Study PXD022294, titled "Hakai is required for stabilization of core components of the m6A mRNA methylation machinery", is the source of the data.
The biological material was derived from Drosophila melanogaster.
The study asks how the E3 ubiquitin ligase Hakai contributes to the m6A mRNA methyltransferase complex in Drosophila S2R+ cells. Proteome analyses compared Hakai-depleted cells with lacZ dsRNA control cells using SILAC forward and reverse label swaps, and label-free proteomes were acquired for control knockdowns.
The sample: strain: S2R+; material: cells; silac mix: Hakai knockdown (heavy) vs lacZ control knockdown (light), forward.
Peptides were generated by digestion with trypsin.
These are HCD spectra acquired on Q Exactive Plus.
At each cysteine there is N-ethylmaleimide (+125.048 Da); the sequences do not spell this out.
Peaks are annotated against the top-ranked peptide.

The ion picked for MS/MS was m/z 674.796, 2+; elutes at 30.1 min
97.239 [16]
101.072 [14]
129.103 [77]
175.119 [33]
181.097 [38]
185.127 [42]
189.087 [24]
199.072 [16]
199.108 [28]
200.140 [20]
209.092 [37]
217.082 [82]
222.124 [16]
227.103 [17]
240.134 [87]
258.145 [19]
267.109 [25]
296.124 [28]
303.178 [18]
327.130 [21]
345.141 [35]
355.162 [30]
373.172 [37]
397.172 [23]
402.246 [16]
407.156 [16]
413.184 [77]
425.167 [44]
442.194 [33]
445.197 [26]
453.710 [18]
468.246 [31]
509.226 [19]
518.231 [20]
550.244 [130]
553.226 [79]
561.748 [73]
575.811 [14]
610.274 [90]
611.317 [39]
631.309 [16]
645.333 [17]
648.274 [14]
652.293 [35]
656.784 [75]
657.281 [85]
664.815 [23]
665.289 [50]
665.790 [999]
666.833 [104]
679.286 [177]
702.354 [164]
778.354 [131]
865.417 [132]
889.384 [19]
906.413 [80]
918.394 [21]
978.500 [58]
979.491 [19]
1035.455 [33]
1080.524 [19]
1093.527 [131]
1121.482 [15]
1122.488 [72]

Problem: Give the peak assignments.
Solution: Imm-Q 101.072; y1+ 185.127; int SE-CO 189.087; int SE-H2O 199.072; a2+ 199.108; b2-H2O+ 209.092; int SE 217.082; b2+ 227.103; int EH 267.109; b3-H2O+ 296.124; int SEQ-H2O 327.130; int SEQ 345.141; y2+ 413.184; b4-H2O+ 425.167; int PSEQ 442.194; y6-NH3++ 445.197; y6++ 453.710; y7-H2O++ 509.226; y7++ 518.231; y3+ 550.244; b5-H2O+ 553.226; y8++ 561.748; y9++ 610.274; b6-H2O+ 652.293; precursor-H2O++ 665.790; y4+ 679.286; y5+ 778.354; y6-NH3+ 889.384; y6+ 906.413; b8-H2O+ 918.394; y7+ 1035.455; y8+ 1122.488

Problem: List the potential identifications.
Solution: EPSEQVEHCR[Label:13C(6)15N(4)] [very strong, 99%]

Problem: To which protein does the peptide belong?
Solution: Malic enzyme (Men, Q9NIW2), residues 253 to 262; it is shared, with other genes numbering 8.